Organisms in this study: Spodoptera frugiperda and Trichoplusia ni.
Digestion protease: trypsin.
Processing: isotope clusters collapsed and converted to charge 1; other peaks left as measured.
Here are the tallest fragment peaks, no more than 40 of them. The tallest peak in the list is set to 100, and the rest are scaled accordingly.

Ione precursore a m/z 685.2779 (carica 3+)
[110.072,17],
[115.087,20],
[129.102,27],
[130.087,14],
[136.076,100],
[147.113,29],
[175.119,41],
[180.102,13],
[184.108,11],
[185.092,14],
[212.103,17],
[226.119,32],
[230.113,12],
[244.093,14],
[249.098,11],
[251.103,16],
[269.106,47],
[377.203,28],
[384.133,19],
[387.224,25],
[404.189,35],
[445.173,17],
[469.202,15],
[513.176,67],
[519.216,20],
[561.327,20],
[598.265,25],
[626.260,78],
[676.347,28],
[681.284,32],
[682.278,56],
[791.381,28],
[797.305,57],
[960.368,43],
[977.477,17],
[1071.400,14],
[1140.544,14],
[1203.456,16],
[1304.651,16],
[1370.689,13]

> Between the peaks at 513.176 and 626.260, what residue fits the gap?
A difference of 113.084 is observed; it matches leucine or isoleucine (L/I), residue mass 113.084.

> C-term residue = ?
Arginine (R)

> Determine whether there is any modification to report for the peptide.
No, none to report.

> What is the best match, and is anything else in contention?
* MHDEIPQDQYDYDNDR	secure

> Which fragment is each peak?
- 110.072: Imm-H
- 136.076: Imm-Y
- 175.119: y1
- 226.119: int. PQ
- 244.093: int. QD
- 251.103: y4-18^2
- 269.106: b2
- 384.133: b3
- 404.189: y3
- 469.202: int. PQDQ
- 513.176: b4
- 519.216: y4
- 598.265: a5
- 626.260: b5
- 682.278: y5
- 797.305: y6
- 960.368: y7
- 1071.400: y8-17
- 1203.456: y9

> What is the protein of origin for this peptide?
YLP motif-containing protein 1 (LOC118267444, A0A9R0EIS7, Spodoptera frugiperda), residues 606 to 621 (shared; other genes: 1).